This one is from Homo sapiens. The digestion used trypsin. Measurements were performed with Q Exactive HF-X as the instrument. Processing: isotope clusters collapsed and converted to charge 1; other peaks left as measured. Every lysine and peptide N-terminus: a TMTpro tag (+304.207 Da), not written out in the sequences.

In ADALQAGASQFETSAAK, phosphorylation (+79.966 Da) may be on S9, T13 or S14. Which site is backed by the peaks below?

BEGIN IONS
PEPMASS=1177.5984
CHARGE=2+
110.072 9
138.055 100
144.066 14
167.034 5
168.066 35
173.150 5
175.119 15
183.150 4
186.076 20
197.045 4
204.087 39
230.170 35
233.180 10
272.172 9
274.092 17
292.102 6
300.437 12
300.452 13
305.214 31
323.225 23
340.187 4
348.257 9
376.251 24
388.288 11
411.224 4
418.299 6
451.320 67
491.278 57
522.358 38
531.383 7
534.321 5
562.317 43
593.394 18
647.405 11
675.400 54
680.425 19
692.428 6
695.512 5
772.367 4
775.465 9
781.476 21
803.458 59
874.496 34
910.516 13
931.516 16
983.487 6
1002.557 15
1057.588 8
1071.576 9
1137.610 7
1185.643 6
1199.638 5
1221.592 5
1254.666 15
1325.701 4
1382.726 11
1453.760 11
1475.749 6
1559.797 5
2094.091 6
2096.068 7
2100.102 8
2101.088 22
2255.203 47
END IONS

The modification is on S9: ADALQAGAS(ph)QFETSAAK. Looking at y(5) at 781.476, y(6) at 910.516 and y(7) at 1057.588, the match is with S9, not with T13. The modification must be on S9, not on S14, to fit y(4) at 680.425, y(5) at 781.476 and y(6) at 910.516.

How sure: 0.99
Assigned peaks:
305.21 cleaved tag
348.26 a(1)
376.25 b(1)
451.32 y(1)
491.28 b(2)
522.36 y(2)
534.32 a(3)
562.32 b(3)
593.39 y(3)
647.41 a(4)
675.40 b(4)
680.43 y(4)
775.47 a(5)
781.48 y(5)
803.46 b(5)
874.50 b(6)
910.52 y(6)
931.52 b(7)
1002.56 b(8)
1057.59 y(7)
1071.58 b(9)-H3PO4
1185.64 y(8)
1199.64 b(10)-H3PO4
1254.67 y(9)-H3PO4
1325.70 y(10)-H3PO4
1382.73 y(11)-H3PO4
1453.76 y(12)-H3PO4
1475.75 b(12)-H3PO4